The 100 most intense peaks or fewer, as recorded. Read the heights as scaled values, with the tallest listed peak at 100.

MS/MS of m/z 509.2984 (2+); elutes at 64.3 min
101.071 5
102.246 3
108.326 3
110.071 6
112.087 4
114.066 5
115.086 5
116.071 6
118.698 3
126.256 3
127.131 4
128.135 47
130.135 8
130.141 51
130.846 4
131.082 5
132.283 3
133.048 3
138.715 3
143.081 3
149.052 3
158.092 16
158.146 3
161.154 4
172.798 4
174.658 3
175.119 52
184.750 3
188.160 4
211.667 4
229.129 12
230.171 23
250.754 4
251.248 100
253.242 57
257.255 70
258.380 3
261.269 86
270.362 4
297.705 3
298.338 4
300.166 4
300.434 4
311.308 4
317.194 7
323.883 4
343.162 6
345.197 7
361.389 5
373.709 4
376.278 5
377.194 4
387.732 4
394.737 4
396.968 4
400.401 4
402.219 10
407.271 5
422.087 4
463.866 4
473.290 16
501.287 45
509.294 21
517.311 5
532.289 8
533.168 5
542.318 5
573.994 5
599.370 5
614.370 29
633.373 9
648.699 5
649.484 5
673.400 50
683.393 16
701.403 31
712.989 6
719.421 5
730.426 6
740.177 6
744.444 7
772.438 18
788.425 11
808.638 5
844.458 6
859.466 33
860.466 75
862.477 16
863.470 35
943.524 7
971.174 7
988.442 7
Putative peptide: (tmt)-DGVLSAAR (near certain)
Modified residues: a TMT 6/10/11-plex tag on the N-terminus | Molecular formula: C40[13C]4H77N12[15N]O14 | Calculated mass: 1016.5817 Da | Error: +0.5 ppm | Matched intensity: 37% | Bonds covered: 7 of 7 | Source protein: SH3 domain-containing protein (MGAL_10B073607, A0A8B6HA24) | Position in protein: 101-108 | Protein's organism: Mytilus galloprovincialis | Residues whose order the peaks leave open: none
Ion assignments: 175.119 = y1 | 317.194 = y3 | 517.311 = y5 | 673.400 = y7 | 345.197 = b1 | 402.219 = b2 | 501.287 = b3 | 614.370 = b4 | 701.403 = b5 | 772.438 = b6 | 158.092 = y1-NH3 | 229.129 = y2-NH3 | 300.166 = y3-NH3 | 683.393 = b5-H2O | 473.290 = a3 | 744.444 = a6 | 112.087 = immonium R-NH3 | 230.171 = tag ion | 127.131 = reporter | 128.135 = reporter | 130.135 = reporter | 130.141 = reporter

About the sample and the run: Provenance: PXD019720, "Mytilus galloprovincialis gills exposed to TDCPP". Material from Mytilus galloprovincialis was analysed. Experimental condition: run type: fraction series; material: gills; mixed conditions: control, solvent control (acetone) and TDCPP 10 µg/L at 7 and 28 days; extract: high pH reversed-phase peptide fraction; fraction: fraction 3. The digestion used trypsin. MS used: LTQ Orbitrap Elite.